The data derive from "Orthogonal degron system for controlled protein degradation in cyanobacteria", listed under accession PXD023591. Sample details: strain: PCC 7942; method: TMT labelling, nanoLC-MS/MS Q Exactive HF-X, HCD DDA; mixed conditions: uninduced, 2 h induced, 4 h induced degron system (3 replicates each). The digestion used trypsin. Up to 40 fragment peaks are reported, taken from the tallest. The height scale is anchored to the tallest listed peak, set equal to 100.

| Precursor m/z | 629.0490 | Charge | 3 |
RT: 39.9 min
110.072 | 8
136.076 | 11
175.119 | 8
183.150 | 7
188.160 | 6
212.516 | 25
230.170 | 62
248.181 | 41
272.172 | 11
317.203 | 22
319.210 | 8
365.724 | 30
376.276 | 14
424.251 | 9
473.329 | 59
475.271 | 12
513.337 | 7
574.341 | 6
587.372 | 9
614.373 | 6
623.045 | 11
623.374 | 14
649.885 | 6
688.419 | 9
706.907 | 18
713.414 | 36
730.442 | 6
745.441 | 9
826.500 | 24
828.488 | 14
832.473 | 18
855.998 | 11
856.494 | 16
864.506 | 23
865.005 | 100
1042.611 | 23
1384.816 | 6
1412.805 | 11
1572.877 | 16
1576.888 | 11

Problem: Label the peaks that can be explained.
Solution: 376.276 -> y1 +K(tmt), 473.329 -> y2 +P, 587.372 -> y3 +N, 688.419 -> y4 +T, 745.441 -> y5 +G, 832.473 -> y6 +S, 1042.611 -> y8 +PL, 317.203 -> b1 +(tmt)-S, 475.271 -> b3 +AS, 574.341 -> b4 +V, 730.442 -> b5 +R, 365.724 -> b5++, 649.885 -> b11++, 1412.805 -> b12 +N, 706.907 -> b12++, 713.414 -> b5-NH3, 826.500 -> b6-NH3, 1384.816 -> a12, 623.045 -> p-H2O+++, 623.374 -> p-NH3+++, 230.170 -> cleaved tag

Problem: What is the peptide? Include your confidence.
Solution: (tmt)-SASVRIPLSGTNPK(tmt) [99%]

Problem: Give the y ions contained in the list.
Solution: y1, y2, y3, y4, y5, y6 and y8.

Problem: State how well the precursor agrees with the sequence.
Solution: m/z (calc) = 629.0472; error = +2.8 ppm.